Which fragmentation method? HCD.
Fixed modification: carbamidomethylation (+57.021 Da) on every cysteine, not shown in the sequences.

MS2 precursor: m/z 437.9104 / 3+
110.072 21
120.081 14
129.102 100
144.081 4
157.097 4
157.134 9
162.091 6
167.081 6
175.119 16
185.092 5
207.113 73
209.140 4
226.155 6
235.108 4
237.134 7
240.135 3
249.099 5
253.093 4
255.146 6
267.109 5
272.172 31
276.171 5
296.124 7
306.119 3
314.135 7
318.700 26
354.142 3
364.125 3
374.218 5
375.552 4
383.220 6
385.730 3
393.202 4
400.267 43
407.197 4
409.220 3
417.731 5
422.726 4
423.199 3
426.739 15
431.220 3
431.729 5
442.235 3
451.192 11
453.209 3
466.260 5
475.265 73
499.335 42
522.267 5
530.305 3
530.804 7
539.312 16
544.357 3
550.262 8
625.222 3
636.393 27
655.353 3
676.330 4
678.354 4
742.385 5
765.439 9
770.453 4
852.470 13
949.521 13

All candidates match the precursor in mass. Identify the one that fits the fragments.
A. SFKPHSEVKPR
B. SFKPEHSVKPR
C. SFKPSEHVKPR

C, which is SFKPSEHVKPR.

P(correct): 0.99
Fragment assignments:
H immonium	110.072
F immonium	120.081
int(PS-CO)	157.097
int(PS-H2O)	167.081
y1	175.119
int(PS)	185.092
a2	207.113
int(HV-CO)	209.140
int(KP)	226.155
b2	235.108
int(HV)	237.134
int(EH-H2O)	249.099
y2-NH3	255.146
int(EH)	267.109
y2	272.172
int(FK)	276.171
int(PSE-H2O)	296.124
int(PSE)	314.135
y5(2+)	318.700
int(SEH)	354.142
y6-H2O(2+)	374.218
y6(2+)	383.220
y3	400.267
b7(2+)	407.197
y7-H2O(2+)	417.731
y7(2+)	426.739
int(PSEH)	451.192
int(SEHV)	453.209
y8-H2O(2+)	466.260
y8(2+)	475.265
y4	499.335
y9-H2O(2+)	530.305
y9-NH3(2+)	530.804
y9(2+)	539.312
int(PSEHV)	550.262
y5	636.393
b6	676.330
int(PSEHVK)	678.354
y6	765.439
y7	852.470
y8	949.521